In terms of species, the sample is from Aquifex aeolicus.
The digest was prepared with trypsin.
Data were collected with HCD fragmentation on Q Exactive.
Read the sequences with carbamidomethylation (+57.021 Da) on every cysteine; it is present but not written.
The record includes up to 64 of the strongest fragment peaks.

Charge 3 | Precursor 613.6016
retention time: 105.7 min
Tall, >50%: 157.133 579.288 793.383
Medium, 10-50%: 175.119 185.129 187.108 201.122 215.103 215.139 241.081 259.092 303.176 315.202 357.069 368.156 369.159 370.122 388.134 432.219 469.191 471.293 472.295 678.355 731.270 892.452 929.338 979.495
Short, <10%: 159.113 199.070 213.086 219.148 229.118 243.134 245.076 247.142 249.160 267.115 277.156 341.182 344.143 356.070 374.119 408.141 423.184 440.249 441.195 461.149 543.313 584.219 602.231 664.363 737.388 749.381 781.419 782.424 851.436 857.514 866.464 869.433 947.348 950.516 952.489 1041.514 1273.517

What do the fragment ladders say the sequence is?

At charge 3+, a precursor m/z of 613.6016 gives a neutral mass of 1837.783 Da.

Here is the y series, read from the C-terminus and starting from water plus a proton (19.018):
y1 175.119: +156.101 = R
y2 303.176: +128.057 = Q
y3 432.219: +129.043 = E
y4 579.288: +147.069 = F
y5 678.355: +99.067 = V
y6 793.383: +115.028 = D
y7 892.452: +99.069 = V
Between the last y ion and the whole peptide (MH+): 946.34 = an open gap

b fragments, read from the N-terminus, starting with one proton (1.007):
b2 259.092: +258.085 = tentatively E + E
b3 388.134: +129.042 = E
b5 602.231: +214.097 = perhaps D + V (order unknown)
b6 731.270: +129.039 = E
b8 947.348: +216.078 = perhaps D + T, or E + S (order unknown)

Result: [258.085]E[214.097]E[216.078]VDVFEQR, incomplete where a mass is shown.

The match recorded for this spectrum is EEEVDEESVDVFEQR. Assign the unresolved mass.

258.085: EE, 258.085 by calculation
214.097: VD, 214.095 by calculation
216.078: ES, 216.075 by calculation
The peptide's calculated mass is 1837.785 Da.

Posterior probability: 99%
Marked peaks:
ion	m/z
int. SV-CO	159.11
y(1)	175.12
int. SV	187.11
int. EV-CO	201.12
int. VD	215.10
int. VF-CO	219.15
int. EV	229.12
b(2)-H2O	241.08
int. DE	245.08
int. VF	247.14
b(2)	259.09
y(2)	303.18
int. EVD	344.14
b(3)-H2O	370.12
int. DEE	374.12
b(3)	388.13
y(3)	432.22
int. DEES	461.15
b(4)-H2O	469.19
y(4)	579.29
b(5)-H2O	584.22
b(5)	602.23
y(5)	678.36
b(6)	731.27
y(6)	793.38
y(7)	892.45
b(8)-H2O	929.34
b(8)	947.35